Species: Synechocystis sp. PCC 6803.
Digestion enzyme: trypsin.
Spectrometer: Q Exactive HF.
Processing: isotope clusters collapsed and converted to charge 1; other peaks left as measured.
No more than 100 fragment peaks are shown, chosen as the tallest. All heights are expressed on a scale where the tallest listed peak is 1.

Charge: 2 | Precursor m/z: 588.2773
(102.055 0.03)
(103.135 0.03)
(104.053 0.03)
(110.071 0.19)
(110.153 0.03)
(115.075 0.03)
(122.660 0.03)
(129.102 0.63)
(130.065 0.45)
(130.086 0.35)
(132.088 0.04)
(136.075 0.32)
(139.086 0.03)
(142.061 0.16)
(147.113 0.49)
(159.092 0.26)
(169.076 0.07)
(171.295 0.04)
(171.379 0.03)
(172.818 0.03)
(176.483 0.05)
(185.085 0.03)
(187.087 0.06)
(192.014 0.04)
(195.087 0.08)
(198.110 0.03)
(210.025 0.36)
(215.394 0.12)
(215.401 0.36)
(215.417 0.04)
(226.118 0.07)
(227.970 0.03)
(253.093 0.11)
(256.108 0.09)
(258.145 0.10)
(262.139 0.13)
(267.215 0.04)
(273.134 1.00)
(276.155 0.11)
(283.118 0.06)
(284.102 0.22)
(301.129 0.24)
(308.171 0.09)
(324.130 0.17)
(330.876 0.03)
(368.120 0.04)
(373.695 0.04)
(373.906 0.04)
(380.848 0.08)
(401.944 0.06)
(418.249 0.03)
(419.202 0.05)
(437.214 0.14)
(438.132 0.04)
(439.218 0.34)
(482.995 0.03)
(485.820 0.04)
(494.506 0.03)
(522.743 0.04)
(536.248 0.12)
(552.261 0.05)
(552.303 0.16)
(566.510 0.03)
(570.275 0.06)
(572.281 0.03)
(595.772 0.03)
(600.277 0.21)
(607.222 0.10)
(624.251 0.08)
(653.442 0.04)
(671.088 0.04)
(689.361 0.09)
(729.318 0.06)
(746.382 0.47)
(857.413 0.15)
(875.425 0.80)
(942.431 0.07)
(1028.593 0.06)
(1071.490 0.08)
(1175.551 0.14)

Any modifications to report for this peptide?
None.

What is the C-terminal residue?
Lysine (K)

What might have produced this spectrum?
NWEGHIYEK [0.99]

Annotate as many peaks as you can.
* 273.134 = a_2
* 875.425 = y_7
* 129.102 = y_1-H2O
* 147.113 = y_1
* 746.382 = y_6
* 130.086 = y_1-NH3
* 439.218 = y_3
* 136.075 = Imm-Y
* 159.092 = Imm-W
* 301.129 = b_2
* 284.102 = b_2-NH3
* 110.071 = Imm-H
* 324.130 = internal-EGH
* 552.303 = y_4
* 857.413 = y_7-H2O
* 1175.551 = parent
* 437.214 = internal-EGHI
* 276.155 = y_2
* 258.145 = y_2-H2O
* 607.222 = b_5-NH3
* 689.361 = y_5
* 308.171 = internal-GHI
* 624.251 = b_5
* 195.087 = internal-GH
* 283.118 = b_2-H2O
* 522.743 = y_8-NH3 2+
* 373.695 = y_6 2+
* 102.055 = Imm-E

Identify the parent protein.
1,4-alpha-glucan branching enzyme GlgB (glgB, P52981), residues 197 to 205.

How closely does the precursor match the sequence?
Expected m/z 588.2776; deviation -0.6 ppm.

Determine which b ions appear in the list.
b2 and b5.